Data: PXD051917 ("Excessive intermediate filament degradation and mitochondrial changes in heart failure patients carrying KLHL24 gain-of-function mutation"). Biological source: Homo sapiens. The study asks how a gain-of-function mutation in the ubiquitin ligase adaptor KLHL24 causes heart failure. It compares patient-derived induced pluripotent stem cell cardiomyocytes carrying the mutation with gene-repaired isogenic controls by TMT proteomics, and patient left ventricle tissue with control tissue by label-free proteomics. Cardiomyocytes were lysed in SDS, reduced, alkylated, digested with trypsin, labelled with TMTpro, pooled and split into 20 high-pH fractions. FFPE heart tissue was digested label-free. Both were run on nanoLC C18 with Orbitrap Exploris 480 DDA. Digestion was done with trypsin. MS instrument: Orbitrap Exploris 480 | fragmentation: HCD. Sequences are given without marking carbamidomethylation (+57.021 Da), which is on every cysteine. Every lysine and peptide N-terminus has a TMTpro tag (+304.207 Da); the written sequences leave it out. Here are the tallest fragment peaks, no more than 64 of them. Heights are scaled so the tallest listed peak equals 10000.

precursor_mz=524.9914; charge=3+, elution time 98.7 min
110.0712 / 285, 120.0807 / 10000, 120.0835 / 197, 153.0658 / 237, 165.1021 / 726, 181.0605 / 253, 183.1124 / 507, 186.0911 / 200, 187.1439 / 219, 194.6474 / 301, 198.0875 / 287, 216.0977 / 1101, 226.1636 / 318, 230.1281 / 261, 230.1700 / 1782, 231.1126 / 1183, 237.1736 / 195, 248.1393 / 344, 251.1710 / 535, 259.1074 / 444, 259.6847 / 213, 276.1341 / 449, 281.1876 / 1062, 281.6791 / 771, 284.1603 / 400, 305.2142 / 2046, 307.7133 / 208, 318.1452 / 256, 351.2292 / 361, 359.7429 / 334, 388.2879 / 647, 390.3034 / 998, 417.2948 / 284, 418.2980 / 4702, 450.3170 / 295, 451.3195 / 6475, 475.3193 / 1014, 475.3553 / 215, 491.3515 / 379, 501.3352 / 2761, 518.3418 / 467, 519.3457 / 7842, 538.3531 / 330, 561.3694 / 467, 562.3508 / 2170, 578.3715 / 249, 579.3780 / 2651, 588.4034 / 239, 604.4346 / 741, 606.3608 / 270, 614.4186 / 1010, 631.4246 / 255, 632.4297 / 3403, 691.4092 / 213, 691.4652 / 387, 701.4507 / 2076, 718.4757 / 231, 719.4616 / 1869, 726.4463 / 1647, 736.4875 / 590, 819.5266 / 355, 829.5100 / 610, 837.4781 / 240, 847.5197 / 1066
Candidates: {"LTLSQFQK": "99%"}
Chemical formula: C60[13C]14H123N13[15N]4O19
Theoretical neutral mass: 1571.9532 Da
Error: -0.5 ppm
Intensity explained: 79%
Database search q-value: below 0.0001
Order taken from the database: none
Interpreted peaks:
120.0807	Imm-F
519.3457	b2
451.3195	y1
418.2980	b1
632.4297	b3
501.3352	b2-H2O
579.3780	y2
562.3508	y2-NH3
701.4507	b4-H2O
305.2142	tag ion
719.4616	b4
726.4463	y3
216.0977	SQ internal
847.5197	b5
614.4186	b3-H2O
390.3034	a1
281.6791	y2-NH3(2+)
604.4346	a3
829.5100	b5-H2O
561.3694	y2-H2O
276.1341	QF internal
691.4652	a4
491.3515	a2
819.5266	a5
248.1393	QF-CO internal
226.1636	y1(2+)
198.0875	SQ-H2O internal
837.4781	y4-NH3